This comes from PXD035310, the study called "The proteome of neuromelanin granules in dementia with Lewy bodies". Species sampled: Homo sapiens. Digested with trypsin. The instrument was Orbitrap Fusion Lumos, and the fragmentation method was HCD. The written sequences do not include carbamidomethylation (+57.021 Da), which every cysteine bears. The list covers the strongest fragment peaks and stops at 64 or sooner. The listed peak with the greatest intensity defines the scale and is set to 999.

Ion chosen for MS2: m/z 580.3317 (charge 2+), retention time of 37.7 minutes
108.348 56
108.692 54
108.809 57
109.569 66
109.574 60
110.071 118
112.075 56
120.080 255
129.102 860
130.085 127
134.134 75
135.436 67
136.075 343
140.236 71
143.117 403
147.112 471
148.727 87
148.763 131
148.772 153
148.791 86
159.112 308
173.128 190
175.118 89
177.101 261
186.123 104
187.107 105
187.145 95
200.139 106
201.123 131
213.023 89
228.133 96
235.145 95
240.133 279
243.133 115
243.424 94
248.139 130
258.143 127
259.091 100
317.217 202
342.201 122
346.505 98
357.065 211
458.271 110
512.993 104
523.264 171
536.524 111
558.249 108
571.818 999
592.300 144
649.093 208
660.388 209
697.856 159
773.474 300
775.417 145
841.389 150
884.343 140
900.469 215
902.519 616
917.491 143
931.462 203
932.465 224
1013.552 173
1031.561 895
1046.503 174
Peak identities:
y1: 147.112
y3: 317.217
y6: 660.388
y7: 773.474
y8: 902.519
y9: 1031.561
b2: 258.143
b8: 900.469
b9: 1013.552
y1-H2O: 129.102
y1-NH3: 130.085
b2-H2O: 240.133
precursor-NH3 2+: 571.818
Assignment: KEELTLEGIK, probability 99%
Modifications: none
Cleavages seen: 7 of 9
Source protein: Eukaryotic initiation factor 4A-II (EIF4A2, Q14240)